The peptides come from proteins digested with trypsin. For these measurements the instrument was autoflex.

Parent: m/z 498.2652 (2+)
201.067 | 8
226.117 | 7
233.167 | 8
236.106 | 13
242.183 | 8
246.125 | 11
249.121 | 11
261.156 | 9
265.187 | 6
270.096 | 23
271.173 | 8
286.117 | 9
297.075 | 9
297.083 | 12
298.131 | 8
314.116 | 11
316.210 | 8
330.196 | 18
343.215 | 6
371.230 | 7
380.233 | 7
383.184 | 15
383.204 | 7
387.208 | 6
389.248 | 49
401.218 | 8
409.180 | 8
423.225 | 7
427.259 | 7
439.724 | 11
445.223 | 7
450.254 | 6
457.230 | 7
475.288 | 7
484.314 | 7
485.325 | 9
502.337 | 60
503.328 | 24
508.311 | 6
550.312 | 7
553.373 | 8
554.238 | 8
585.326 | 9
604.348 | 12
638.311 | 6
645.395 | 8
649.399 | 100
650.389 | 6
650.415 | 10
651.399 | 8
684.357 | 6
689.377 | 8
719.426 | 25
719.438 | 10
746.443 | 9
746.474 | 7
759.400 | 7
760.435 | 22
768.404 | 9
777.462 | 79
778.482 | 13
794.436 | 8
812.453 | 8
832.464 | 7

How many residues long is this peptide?
A total of 8 residues.

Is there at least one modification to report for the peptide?
No modification to report.

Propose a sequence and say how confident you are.
FTNMLKNK (very likely)

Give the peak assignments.
261.156  y2 +NK
389.248  y3 +K
502.337  y4 +L
249.121  b2 +FT

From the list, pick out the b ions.
b2.

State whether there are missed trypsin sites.
No cut occurred after K6, so the count is 1.